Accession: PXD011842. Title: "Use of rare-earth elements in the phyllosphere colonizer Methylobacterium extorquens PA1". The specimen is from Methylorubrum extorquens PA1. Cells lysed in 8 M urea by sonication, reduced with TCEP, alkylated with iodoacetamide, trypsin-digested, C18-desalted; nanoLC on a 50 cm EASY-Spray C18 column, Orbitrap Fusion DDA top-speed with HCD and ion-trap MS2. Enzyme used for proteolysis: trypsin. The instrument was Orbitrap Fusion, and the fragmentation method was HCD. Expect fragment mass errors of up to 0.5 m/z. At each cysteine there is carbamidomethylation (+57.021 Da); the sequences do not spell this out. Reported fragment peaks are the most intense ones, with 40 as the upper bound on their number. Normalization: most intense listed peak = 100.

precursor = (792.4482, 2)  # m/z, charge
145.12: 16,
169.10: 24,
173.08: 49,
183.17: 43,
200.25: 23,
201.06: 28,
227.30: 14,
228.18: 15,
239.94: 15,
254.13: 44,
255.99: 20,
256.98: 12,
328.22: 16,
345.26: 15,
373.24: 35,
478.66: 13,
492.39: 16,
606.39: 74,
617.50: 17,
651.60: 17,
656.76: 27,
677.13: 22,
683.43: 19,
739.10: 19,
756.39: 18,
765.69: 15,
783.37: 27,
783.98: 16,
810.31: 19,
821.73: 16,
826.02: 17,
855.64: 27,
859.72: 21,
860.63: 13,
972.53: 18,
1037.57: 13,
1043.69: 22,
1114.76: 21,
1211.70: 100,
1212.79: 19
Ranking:
* VTATPAALELIDELK (high, 99%)
PTMs: none
Calculated monoisotopic mass: 1582.8818 Da
Precursor error: +0.0 ppm
Matched intensity: 56%
Cleavages seen: 7 of 14
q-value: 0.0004
Order taken from the database: V1-T2, A3-T4, E9-L10, I11-K15
Identified fragments:
y5	617.50
y7	859.72
y8	972.53
y9	1043.69
y10	1114.76
y11	1211.70
y11++	606.39
b2	201.06
b4	373.24
b2-H2O	183.17
b3-H2O	254.13
a2	173.08
a4	345.26
precursor-H2O++	783.37
y7 M+1	860.63
y11 M+1	1212.79